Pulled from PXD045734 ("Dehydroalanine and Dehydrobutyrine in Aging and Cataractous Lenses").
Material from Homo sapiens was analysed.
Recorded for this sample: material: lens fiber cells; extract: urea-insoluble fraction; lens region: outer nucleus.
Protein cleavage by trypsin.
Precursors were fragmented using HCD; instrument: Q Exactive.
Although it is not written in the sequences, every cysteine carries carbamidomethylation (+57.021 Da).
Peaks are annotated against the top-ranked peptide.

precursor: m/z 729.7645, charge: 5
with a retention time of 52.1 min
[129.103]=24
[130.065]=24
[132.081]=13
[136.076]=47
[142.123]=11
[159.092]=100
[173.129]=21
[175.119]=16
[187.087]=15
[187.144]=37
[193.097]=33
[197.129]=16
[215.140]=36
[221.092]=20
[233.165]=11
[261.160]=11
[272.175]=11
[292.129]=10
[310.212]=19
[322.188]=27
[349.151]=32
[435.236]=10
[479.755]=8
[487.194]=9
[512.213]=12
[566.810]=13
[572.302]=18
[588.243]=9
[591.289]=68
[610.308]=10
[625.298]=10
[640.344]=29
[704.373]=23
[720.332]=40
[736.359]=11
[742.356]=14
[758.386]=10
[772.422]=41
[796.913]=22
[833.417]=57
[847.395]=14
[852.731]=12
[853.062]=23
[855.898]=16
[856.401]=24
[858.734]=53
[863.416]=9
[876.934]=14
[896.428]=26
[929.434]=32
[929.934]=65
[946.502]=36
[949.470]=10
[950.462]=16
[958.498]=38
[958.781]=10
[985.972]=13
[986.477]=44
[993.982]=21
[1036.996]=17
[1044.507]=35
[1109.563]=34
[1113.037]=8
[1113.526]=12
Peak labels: imm. Y (136.076) | imm. W (159.092) | a2 (173.129) | y1 (175.119) | y2 (272.175) | y3 (435.236) | b9++ (479.755) | GYEH internal (487.194) | y9++ (566.810) | y10++ (640.344) | y11++ (704.373) | y18+++ (742.356) | b8 (772.422) | y13++ (796.913) | y21+++ (858.734) | y14++ (876.934) | y22+++ (896.428) | y15++ (950.462) | b9 (958.498) | y16++ (993.982) | y17++ (1044.507) | y18++ (1113.037)
Putative peptide: SLKVESGAWIGYEHTSFCGQQFILERGEYPR (prob. 99%)
PTMs: only the fixed ones
Formula: C164H242N44O49S
Mass error: +9.4 ppm
Share of listed intensity explained: 38%
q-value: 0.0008
Neutral mass: 3643.786 Da
Stretches of unproven order: S1-A8, G11-E13, G19-Q20, I23-E28
Likely also present: GYQYLLEPGDFR/2 at m/z 729.36, with b2 (221.092) | y2 (322.188) | b3 (349.151) | b4 (512.213) | y5 (591.289) | b5 (625.298) | y6 (720.332) | y7 (833.417) | y8 (946.502) | y9 (1109.563)